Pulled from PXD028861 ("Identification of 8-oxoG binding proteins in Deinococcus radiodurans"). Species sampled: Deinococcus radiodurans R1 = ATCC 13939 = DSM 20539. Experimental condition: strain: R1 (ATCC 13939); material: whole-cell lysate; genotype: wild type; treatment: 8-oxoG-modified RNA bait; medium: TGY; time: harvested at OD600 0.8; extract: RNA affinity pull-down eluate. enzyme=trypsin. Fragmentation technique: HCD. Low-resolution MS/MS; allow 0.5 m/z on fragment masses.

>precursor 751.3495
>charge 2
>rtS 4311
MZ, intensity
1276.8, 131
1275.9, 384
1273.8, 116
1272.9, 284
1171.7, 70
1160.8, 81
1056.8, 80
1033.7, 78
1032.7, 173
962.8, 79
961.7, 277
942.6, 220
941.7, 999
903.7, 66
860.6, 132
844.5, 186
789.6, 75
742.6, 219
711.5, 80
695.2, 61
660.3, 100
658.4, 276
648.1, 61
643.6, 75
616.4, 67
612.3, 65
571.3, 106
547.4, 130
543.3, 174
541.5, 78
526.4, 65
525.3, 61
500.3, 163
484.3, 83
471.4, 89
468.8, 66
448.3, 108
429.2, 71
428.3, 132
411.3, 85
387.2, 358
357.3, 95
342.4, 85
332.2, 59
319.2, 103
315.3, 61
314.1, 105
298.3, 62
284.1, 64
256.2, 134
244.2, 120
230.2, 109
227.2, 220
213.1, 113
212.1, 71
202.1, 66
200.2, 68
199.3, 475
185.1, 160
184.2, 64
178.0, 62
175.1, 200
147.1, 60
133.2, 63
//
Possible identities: {"QTTDDPWSALPDR": "99%"}
PTMs: none; Molecular formula: C64H96N18O24; Monoisotopic mass: 1500.6845 Da; Error: -0.0 ppm; Backbone bonds with an ion: 8 of 12; Protein: Small ribosomal subunit protein bS1 (DR_1983, Q9RSY6); Species: Deinococcus radiodurans; Measured neutral mass: 1500.684 Da
Explained peaks: {"y1": 175.1, "a2": 202.1, "b2-H2O": 212.1, "b2-NH3": 213.1, "b2": 230.2, "b3-NH3": 314.1, "y3": 387.2, "b4-H2O": 428.3, "y8 2+": 471.4, "y4": 500.3, "b5-H2O": 543.3, "y5": 571.3, "y6 or b6": 658.4, "p-H2O 2+": 742.6, "y7 or b7": 844.5, "y8": 941.7, "y8 M+1": 942.6, "y9": 1056.8, "y10": 1171.7, "y11": 1272.9, "y11 M+1": 1273.8}